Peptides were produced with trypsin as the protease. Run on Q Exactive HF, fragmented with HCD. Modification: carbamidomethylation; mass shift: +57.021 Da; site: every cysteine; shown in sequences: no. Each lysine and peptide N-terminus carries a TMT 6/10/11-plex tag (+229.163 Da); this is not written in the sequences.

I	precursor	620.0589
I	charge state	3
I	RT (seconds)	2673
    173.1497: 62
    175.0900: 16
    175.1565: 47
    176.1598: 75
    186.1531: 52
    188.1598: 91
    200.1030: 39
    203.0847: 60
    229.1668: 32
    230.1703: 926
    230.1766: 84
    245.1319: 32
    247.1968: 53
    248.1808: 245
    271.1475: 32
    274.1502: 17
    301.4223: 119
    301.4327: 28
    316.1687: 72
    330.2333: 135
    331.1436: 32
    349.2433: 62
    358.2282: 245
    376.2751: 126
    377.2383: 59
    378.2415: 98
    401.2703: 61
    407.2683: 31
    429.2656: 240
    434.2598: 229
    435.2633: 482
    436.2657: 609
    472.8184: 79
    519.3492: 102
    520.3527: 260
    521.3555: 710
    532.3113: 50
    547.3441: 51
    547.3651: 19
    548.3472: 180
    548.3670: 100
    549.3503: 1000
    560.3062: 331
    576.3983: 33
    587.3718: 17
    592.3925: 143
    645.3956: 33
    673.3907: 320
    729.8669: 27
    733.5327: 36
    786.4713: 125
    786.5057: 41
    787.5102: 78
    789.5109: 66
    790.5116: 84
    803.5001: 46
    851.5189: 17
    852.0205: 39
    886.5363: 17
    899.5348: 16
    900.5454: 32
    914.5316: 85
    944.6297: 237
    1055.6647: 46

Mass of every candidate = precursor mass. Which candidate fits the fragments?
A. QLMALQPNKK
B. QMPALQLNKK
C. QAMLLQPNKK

Choice C (QAMLLQPNKK). Matched fragment ions of the b and y series: 8 for A, 3 for B and 10 for C.

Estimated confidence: 99%
Annotation:
- 230.1703: cleaved tag
- 560.3062: b3
- 673.3907: b4
- 358.2282: b1
- 429.2656: b2
- 944.6297: y4
- 330.2333: a1
- 376.2751: y1
- 786.4713: b5
- 914.5316: b6
- 472.8184: y4^2+
- 316.1687: internal AML
- 401.2703: a2
- 532.3113: a3
- 1055.6647: y5-NH3
- 733.5327: y2
- 645.3956: a4
- 886.5363: a6